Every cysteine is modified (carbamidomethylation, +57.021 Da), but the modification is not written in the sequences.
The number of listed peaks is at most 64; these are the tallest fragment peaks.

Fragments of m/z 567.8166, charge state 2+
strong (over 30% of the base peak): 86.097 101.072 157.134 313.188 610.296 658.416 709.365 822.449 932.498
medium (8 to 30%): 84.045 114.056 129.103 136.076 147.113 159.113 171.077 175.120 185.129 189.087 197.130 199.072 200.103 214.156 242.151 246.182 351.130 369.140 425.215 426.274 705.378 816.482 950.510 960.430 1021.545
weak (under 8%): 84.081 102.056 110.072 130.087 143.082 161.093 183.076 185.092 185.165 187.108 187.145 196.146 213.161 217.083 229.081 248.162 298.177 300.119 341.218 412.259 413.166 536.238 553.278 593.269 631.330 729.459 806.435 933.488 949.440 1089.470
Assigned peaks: y1 +R 175.120 | y3 +SY 425.215 | y4 +Q 553.278 | y5 +G 610.296 | y6 +V 709.365 | y7 +L 822.449 | y8 +Q 950.510 | y9 +A 1021.545 | b2 +IA 185.129 | b3 +Q 313.188 | b4 +L 426.274 | y5-NH3 593.269 | y8-H2O 932.498 | y8-NH3 933.488 | a2 157.134 | int(LV-CO) 185.165 | int(AQ) 200.103 | int(LV) 213.161 | int(QL-CO) 214.156 | int(QL) 242.151 | int(QLV) 341.218 | int(AQLV) 412.259 | immonium Q-NH3 84.045 | immonium L/I 86.097 | immonium Q 101.072 | immonium Y 136.076
Proposed sequence: IAQLVGQSYR
Est. probability: 99%
Chemical formula: C50H83N15O15 | Precursor error: -0.6 ppm | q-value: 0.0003 | Taxon: Sordaria macrospora | Neutral mass: 1133.619 Da | Residues whose order the peaks leave open: S8-Y9

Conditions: Organism of origin: Sordaria macrospora. The sample: material: mycelium; medium: Sordaria Westergaard's medium with 50 nM biotin and 40 mg/L arginine; time: 4 days growth; treatment: biotin boost 10 µM, 30 min; extract: biotin affinity purification (Strep-Tactin). Cleaved with trypsin. Mass spectrometer: Q Exactive HF. Multiply charged fragments may be listed at their singly charged m/z, since the data were charge-deconvoluted.